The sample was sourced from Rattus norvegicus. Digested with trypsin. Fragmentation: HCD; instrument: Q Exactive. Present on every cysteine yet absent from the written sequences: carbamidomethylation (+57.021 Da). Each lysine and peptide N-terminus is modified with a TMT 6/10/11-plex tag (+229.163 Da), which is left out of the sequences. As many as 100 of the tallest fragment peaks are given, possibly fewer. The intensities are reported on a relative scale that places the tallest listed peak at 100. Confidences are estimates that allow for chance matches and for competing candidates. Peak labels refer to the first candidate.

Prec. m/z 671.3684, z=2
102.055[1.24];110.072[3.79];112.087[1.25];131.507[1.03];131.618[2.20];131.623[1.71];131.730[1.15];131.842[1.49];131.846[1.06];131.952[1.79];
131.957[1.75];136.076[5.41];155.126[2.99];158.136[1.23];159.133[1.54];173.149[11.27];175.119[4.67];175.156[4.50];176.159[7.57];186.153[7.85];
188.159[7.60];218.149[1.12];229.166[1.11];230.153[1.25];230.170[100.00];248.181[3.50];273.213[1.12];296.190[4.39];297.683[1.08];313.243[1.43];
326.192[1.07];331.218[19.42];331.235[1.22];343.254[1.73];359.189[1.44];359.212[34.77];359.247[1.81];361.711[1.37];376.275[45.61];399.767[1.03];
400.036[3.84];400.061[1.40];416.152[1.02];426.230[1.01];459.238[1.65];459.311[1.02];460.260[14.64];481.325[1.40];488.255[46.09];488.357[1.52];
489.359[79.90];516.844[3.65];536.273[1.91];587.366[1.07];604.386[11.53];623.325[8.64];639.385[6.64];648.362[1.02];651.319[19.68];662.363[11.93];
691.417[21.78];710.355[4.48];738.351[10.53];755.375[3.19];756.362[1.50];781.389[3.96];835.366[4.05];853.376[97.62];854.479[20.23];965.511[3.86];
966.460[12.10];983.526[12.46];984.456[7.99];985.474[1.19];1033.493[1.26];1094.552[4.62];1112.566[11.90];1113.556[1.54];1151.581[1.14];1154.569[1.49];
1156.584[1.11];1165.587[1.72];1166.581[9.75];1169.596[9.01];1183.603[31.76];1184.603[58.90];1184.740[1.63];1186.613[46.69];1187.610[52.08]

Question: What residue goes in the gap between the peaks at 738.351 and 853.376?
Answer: The gap equals 115.025 and corresponds to aspartate (D), which has a residue mass of 115.027.

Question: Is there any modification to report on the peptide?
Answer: No, none to report.

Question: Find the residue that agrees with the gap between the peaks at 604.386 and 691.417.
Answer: Gap: 87.031 | Match: serine (S) | Residue mass: 87.032

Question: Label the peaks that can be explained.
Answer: [(102.06, "imm(E)"), (136.08, "imm(Y)"), (230.17, "intact tag"), (331.22, "a1+"), (359.21, "b1+"), (359.25, "y1-NH3+"), (376.28, "y1+"), (460.26, "a2+"), (488.26, "b2+"), (489.36, "y2+"), (604.39, "y3+"), (623.33, "a3+"), (651.32, "b3+"), (662.36, "p-H2O++"), (691.42, "y4+"), (710.36, "a4+"), (738.35, "b4+"), (835.37, "b5-H2O+"), (853.38, "b5+"), (854.48, "y5+"), (965.51, "y6-H2O+"), (966.46, "b6+"), (983.53, "y6+")]

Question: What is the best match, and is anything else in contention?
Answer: EEYSDLK (99%)

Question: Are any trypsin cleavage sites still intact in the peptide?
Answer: Zero.